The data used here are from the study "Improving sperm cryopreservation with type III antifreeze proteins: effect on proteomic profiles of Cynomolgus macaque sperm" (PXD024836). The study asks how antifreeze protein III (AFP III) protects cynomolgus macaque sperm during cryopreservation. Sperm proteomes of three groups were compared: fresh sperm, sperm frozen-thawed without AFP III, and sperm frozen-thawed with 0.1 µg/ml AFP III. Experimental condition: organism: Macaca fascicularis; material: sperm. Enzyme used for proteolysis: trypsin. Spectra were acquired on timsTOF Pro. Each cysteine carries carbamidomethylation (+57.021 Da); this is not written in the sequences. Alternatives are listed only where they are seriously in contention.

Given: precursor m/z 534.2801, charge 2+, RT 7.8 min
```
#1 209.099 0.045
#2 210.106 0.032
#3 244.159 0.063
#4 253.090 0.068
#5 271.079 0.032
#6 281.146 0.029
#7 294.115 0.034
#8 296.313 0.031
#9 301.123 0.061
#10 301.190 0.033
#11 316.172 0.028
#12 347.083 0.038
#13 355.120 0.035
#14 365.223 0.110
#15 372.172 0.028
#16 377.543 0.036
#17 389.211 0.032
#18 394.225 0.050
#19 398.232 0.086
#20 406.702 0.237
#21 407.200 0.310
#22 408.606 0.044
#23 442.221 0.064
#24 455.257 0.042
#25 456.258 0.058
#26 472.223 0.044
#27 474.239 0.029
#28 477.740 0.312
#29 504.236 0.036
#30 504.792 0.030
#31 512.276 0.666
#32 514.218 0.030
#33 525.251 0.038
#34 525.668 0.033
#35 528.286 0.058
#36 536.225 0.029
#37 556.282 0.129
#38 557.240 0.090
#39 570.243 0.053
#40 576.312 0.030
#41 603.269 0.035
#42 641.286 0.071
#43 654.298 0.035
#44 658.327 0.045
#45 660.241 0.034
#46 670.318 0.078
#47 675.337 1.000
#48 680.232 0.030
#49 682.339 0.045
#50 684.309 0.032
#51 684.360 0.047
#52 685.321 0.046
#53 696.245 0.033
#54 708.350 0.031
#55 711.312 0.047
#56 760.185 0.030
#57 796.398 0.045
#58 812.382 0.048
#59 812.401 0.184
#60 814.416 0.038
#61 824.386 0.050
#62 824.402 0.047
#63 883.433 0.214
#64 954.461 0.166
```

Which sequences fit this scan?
{"IAAHYGGPGPK": "99%"}

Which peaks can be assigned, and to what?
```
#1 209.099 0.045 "n/a"
#2 210.106 0.032 "n/a"
#3 244.159 0.063 "y2"
#4 253.090 0.068 "n/a"
#5 271.079 0.032 "n/a"
#6 281.146 0.029 "n/a"
#7 294.115 0.034 "n/a"
#8 296.313 0.031 "n/a"
#9 301.123 0.061 "n/a"
#10 301.190 0.033 "y3"
#11 316.172 0.028 "n/a"
#12 347.083 0.038 "n/a"
#13 355.120 0.035 "n/a"
#14 365.223 0.110 "n/a"
#15 372.172 0.028 "n/a"
#16 377.543 0.036 "n/a"
#17 389.211 0.032 "n/a"
#18 394.225 0.050 "n/a"
#19 398.232 0.086 "y4"
#20 406.702 0.237 "y8^2"
#21 407.200 0.310 "n/a"
#22 408.606 0.044 "n/a"
#23 442.221 0.064 "y9^2"
#24 455.257 0.042 "y5"
#25 456.258 0.058 "n/a"
#26 472.223 0.044 "n/a"
#27 474.239 0.029 "n/a"
#28 477.740 0.312 "y10^2"
#29 504.236 0.036 "n/a"
#30 504.792 0.030 "n/a"
#31 512.276 0.666 "y6"
#32 514.218 0.030 "n/a"
#33 525.251 0.038 "n/a"
#34 525.668 0.033 "n/a"
#35 528.286 0.058 "a5"
#36 536.225 0.029 "n/a"
#37 556.282 0.129 "b5"
#38 557.240 0.090 "n/a"
#39 570.243 0.053 "n/a"
#40 576.312 0.030 "n/a"
#41 603.269 0.035 "n/a"
#42 641.286 0.071 "n/a"
#43 654.298 0.035 "n/a"
#44 658.327 0.045 "y7-17"
#45 660.241 0.034 "n/a"
#46 670.318 0.078 "b7"
#47 675.337 1.000 "y7"
#48 680.232 0.030 "n/a"
#49 682.339 0.045 "n/a"
#50 684.309 0.032 "n/a"
#51 684.360 0.047 "n/a"
#52 685.321 0.046 "n/a"
#53 696.245 0.033 "n/a"
#54 708.350 0.031 "n/a"
#55 711.312 0.047 "n/a"
#56 760.185 0.030 "n/a"
#57 796.398 0.045 "a9"
#58 812.382 0.048 "n/a"
#59 812.401 0.184 "y8"
#60 814.416 0.038 "n/a"
#61 824.386 0.050 "n/a"
#62 824.402 0.047 "b9"
#63 883.433 0.214 "y9"
#64 954.461 0.166 "y10"
```

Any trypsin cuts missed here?
None were missed.

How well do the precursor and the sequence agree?
From the calculated m/z, 534.2853, an error of -9.7 ppm follows.

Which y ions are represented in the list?
y2, y3, y4, y5, y6, y7, y8, y9 and y10.